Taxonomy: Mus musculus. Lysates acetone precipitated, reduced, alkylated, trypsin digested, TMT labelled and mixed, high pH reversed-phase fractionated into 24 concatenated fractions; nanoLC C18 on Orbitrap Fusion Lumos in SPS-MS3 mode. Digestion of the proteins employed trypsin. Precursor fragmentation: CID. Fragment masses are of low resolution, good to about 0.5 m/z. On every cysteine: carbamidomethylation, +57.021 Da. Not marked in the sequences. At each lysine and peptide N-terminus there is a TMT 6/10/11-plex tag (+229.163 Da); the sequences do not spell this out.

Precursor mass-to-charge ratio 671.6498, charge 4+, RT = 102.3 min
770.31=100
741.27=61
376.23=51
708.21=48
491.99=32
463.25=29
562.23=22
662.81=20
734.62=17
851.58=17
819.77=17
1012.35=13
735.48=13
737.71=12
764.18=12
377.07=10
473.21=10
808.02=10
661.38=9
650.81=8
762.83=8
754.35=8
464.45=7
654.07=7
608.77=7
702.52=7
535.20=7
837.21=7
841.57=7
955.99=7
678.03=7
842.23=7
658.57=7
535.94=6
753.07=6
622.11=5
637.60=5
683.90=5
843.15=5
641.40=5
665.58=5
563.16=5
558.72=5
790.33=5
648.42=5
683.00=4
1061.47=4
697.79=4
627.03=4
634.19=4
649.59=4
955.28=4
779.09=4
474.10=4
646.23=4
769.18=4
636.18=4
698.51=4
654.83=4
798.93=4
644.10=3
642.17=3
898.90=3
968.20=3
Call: AVGIQGNLSGDLLQSGGLLVVSK (0.99)
Mass error: +0.6 ppm | Cleavages seen: 9 of 22 | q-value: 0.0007 | From protein: Prostamide/prostaglandin F synthase (Prxl2b, Q9DB60) | Location: 131-153 | Organism: Mus musculus | Precursor neutral mass: 2682.570 Da
Assignments:
376.23: y1
377.07: y1 iso1
463.25: y2
464.45: y2 iso1
491.99: b8++
562.23: y3
563.16: y3 iso1
661.38: y4
665.58: y11++
698.51: b5
734.62: b13++
808.02: y14++
851.58: y15++
1012.35: b19++